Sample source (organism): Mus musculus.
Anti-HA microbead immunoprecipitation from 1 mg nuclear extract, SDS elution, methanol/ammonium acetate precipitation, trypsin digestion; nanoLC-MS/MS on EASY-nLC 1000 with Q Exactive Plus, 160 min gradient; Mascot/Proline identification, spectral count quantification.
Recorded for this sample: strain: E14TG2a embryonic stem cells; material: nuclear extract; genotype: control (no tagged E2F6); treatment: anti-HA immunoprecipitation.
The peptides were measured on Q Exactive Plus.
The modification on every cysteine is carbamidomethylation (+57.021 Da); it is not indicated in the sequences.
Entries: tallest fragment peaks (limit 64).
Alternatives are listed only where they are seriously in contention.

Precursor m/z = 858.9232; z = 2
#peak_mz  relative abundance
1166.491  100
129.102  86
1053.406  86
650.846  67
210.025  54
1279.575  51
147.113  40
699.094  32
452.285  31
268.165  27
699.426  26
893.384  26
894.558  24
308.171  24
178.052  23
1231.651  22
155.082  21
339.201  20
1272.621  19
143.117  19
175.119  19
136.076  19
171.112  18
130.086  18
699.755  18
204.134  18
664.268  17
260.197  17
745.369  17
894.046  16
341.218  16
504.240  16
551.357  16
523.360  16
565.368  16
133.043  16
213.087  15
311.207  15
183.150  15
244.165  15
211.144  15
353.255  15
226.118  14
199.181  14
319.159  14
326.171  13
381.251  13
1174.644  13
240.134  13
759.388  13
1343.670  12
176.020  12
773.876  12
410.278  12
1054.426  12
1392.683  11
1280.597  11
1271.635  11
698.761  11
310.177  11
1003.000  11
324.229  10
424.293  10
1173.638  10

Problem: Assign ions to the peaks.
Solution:
m/z 147.113: y1
m/z 204.134: y2
m/z 319.159: y3
m/z 504.240: y5
m/z 664.268: y6
m/z 893.384: y8
m/z 1053.406: y9
m/z 1166.491: y10
m/z 1279.575: y11
m/z 1392.683: y12
m/z 745.369: y13 2+
m/z 773.876: y14 2+
m/z 171.112: b2
m/z 551.357: b6
m/z 129.102: y1-H2O
m/z 130.086: y1-NH3
m/z 143.117: a2
m/z 523.360: a6
m/z 226.118: internal AGP
m/z 268.165: internal GPL
m/z 324.229: internal PLL
m/z 339.201: internal AGPL
m/z 381.251: internal GPLL
m/z 133.043: immonium C(cam)
m/z 1054.426: y9 iso1
m/z 1280.597: y11 iso1

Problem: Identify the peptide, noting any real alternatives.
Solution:
1. VAGPLLLCTQCGQDGK (99%)

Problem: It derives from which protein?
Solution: Histone-lysine N-methyltransferase 2B (Kmt2b, O08550), residues 1431 to 1446.

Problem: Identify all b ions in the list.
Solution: b2 and b6.

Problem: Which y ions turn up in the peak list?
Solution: y1, y2, y3, y5, y6, y8, y9, y10, y11, y12, y13 and y14.

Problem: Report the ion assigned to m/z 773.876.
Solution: Assignment for m/z 773.876: y14 2+, i.e. the last 14 residues (GPLLLCTQCGQDGK), charge 2+.